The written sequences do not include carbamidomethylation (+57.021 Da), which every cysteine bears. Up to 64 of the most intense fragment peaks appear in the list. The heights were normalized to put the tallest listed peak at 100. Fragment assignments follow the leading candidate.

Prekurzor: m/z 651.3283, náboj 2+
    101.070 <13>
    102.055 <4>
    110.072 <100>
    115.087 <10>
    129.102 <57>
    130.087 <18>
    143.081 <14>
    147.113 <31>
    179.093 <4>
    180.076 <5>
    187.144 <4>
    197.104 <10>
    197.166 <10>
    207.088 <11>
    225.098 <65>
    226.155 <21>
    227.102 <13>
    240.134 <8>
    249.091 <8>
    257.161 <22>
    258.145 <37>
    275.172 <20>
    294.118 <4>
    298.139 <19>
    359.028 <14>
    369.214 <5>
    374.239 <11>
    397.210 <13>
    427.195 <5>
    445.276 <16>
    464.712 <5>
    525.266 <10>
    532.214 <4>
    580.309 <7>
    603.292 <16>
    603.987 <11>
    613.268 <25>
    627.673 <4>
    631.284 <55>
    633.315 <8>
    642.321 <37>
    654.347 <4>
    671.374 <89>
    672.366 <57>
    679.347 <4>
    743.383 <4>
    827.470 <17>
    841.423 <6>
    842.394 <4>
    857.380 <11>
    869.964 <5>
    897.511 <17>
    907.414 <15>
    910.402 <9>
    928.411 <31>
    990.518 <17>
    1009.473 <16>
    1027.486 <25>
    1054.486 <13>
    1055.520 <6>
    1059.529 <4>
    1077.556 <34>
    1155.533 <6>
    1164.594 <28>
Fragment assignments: 147.113 [y1 +K], 275.172 [y2 +Q], 374.239 [y3 +V], 445.276 [y4 +A], 671.374 [y6 +PE], 827.470 [y8 +GV], 990.518 [y9 +Y], 1077.556 [y10 +S], 1164.594 [y11 +S], 225.098 [b2 +HS], 532.214 [b5 +SYG], 631.284 [b6 +V], 857.380 [b8 +PE], 928.411 [b9 +A], 464.712 [b9^2+], 1027.486 [b10 +V], 1155.533 [b11 +Q], 129.102 [y1-H2O], 130.087 [y1-NH3], 257.161 [y2-H2O], 258.145 [y2-NH3], 654.347 [y6-NH3], 207.088 [b2-H2O], 294.118 [b3-H2O], 613.268 [b6-H2O], 910.402 [b9-H2O], 1009.473 [b10-H2O], 197.104 [a2], 603.292 [a6], 642.321 [parent-H2O^2+], 227.102 [PE internal], 298.139 [PEA internal], 397.210 [VPEA internal], 525.266 [PEAVQ internal], 101.070 [immonium Q], 102.055 [immonium E], 110.072 [immonium H]
Sequence: HSSYGVPEAVQK
Confidence: 0.99
Also possible: nothing close
Molecular formula: C57H88N16O19
Error: +0.7 ppm
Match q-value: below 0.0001
From protein: Uncharacterized protein (SMACR_09267, A0A8S8ZEP6)

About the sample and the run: The specimen is from Sordaria macrospora. Recorded for this sample: strain: R19027 (wild type); genotype: wild type; genome: PRJNA391581; material: mycelium; time: 7 days; medium: BMM liquid medium; method: trypsin digestion, pH 8. Proteins were proteolysed with trypsin.